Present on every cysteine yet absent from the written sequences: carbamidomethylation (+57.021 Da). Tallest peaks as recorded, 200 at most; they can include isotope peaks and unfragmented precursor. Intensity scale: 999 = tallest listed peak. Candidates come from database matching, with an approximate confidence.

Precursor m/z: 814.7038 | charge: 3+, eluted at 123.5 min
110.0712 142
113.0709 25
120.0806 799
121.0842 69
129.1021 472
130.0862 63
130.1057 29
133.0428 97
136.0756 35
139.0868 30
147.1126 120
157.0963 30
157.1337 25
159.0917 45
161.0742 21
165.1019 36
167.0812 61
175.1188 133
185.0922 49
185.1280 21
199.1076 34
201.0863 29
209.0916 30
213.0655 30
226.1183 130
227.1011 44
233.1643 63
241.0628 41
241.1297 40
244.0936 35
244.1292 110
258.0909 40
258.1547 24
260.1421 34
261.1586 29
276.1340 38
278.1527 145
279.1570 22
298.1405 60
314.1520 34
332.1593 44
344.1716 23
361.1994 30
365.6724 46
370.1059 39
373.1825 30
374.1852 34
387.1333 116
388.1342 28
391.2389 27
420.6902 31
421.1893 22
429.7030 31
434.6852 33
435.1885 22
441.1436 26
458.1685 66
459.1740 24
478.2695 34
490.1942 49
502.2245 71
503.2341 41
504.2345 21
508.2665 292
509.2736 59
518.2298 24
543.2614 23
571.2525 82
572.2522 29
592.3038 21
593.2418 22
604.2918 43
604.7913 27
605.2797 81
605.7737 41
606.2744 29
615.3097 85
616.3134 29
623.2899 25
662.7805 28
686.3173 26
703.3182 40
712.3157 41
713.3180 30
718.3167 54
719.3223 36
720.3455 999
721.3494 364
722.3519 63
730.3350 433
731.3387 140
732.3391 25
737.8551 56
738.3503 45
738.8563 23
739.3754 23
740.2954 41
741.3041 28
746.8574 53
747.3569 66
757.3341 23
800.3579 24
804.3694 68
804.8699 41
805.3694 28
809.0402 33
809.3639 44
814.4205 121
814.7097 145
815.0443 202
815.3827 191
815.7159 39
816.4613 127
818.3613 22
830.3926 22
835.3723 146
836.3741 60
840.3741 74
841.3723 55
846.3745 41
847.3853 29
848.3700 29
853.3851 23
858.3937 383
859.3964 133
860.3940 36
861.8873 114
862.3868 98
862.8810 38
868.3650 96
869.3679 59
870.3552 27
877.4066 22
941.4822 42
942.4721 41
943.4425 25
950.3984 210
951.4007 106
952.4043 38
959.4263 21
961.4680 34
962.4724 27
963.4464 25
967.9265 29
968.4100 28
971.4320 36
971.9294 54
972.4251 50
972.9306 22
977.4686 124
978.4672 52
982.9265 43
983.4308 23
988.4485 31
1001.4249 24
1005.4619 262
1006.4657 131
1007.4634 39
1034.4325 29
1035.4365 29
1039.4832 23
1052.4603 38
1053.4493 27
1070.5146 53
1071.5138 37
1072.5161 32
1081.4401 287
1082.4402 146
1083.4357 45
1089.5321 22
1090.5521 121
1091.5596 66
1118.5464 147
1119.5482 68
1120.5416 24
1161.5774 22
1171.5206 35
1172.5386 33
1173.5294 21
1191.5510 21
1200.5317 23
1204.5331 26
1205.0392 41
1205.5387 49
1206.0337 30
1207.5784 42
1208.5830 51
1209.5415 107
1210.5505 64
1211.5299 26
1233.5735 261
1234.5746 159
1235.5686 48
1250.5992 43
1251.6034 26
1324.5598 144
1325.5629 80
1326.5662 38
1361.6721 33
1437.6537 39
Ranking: {"TRDELDQFLDKMDDPDFWR": "99%"}
PTMs: none | Molecular formula: C107H156N28O36S | Share of listed intensity explained: 64% | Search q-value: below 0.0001 | Source protein: Ribosome biogenesis protein BOP1 (Bop1, P97452) | Measured neutral mass: 2441.090 Da | Residues the ladder does not order: T1-R2
Fragment ions: [(720.3455, "y5"), (120.0806, "immonium F"), (730.3350, "b6"), (858.3937, "b7"), (721.3494, "y5 iso1"), (508.2665, "y3"), (1081.4401, "y8"), (1005.4619, "b8"), (1233.5735, "b10"), (950.3984, "y7"), (815.0443, "prec 3+ iso1"), (815.3827, "prec 3+ iso2"), (1234.5746, "b10 iso1"), (1118.5464, "b9"), (1082.4402, "y8 iso1"), (835.3723, "y6"), (814.7097, "prec 3+"), (1324.5598, "y10"), (731.3387, "b6 iso1"), (175.1188, "y1"), (859.3964, "b7 iso1"), (1006.4657, "b8 iso1"), (977.4686, "a8"), (1090.5521, "a9"), (861.8873, "b14 2+"), (244.1292, "internal DK"), (1209.5415, "y9"), (951.4007, "y7 iso1"), (862.3868, "b14 2+ iso1"), (615.3097, "b5"), (605.2797, "y4-H2O"), (1325.5629, "y10 iso1"), (502.2245, "b4"), (121.0842, "immonium F iso1"), (1119.5482, "b9 iso1"), (804.3694, "b13 2+"), (747.3569, "b12 2+ iso1"), (1091.5596, "a9 iso1"), (1210.5505, "y9 iso1"), (722.3519, "y5 iso2"), (233.1643, "internal FL-CO"), (836.3741, "y6 iso1"), (509.2736, "y3 iso1"), (737.8551, "b12-H2O 2+"), (746.8574, "b12 2+"), (978.4672, "a8 iso1"), (490.1942, "internal DKMD"), (1235.5686, "b10 iso2"), (365.6724, "b6 2+"), (1083.4357, "y8 iso2"), (159.0917, "immonium W"), (738.3503, "b12-H2O 2+ iso1"), (804.8699, "b13 2+ iso1"), (503.2341, "b8 2+"), (703.3182, "y5-NH3"), (241.1297, "b2-NH3"), (1437.6537, "y11"), (815.7159, "prec 3+ iso3"), (1007.4634, "b8 iso2"), (1326.5662, "y10 iso2"), (276.1340, "internal QF"), (862.8810, "b14 2+ iso2"), (952.4043, "y7 iso2"), (860.3940, "b7 iso2"), (244.0936, "internal DQ"), (260.1421, "internal KM"), (1361.6721, "b11"), (429.7030, "b7 2+"), (373.1825, "b3"), (361.1994, "y2"), (848.3700, "y13-NH3 2+"), (967.9265, "b16 2+"), (261.1586, "internal FL"), (616.3134, "b5 iso1"), (662.7805, "y10 2+"), (805.3694, "b13 2+ iso2"), (623.2899, "y4"), (732.3391, "b6 iso2"), (1120.5416, "b9 iso2"), (258.1547, "b2"), (344.1716, "y2-NH3"), (738.8563, "b12-H2O 2+ iso2")]

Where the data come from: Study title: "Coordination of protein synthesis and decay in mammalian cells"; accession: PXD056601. The biological source of the sample is Mus musculus. Digestion was done with trypsin. Acquired on Orbitrap Exploris 480 with HCD.